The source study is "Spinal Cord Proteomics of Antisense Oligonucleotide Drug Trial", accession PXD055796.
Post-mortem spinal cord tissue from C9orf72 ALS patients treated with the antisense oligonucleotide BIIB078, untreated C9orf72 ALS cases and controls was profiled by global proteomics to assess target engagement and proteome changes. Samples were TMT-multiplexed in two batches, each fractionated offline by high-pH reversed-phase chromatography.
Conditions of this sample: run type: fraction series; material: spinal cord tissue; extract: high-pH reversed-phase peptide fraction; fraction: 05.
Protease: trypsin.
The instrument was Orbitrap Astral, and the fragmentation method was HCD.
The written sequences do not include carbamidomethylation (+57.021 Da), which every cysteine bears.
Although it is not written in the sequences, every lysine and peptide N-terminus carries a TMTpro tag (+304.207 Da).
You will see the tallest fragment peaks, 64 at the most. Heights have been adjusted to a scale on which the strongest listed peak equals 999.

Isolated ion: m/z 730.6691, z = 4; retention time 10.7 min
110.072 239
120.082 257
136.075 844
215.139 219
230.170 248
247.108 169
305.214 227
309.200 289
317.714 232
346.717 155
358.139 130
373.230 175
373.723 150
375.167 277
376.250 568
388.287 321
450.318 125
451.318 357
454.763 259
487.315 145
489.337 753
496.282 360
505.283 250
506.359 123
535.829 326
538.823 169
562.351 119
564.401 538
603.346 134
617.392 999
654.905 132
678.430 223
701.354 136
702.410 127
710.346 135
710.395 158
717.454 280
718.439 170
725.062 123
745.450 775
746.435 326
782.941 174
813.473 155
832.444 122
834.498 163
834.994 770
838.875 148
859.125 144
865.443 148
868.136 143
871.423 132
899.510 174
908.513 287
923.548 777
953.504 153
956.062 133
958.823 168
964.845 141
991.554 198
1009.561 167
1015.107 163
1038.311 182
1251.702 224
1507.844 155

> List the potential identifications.
ALQQYTLEPSEKPFDLK 99%

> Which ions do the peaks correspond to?
451.318 (y1), 564.401 (y2), 923.548 (y5), 678.430 (y6²⁺), 834.994 (y9²⁺), 899.510 (y10²⁺), 956.062 (y11²⁺), 376.250 (b1), 489.337 (b2), 617.392 (b3), 745.450 (b4), 908.513 (b5), 1009.561 (b6), 991.554 (b6-H2O), 717.454 (a4), 215.139 (internal TL), 562.351 (internal EK), 746.435 (internal PSEK), 120.082 (imm(F)), 136.075 (imm(Y)), 305.214 (whole tag)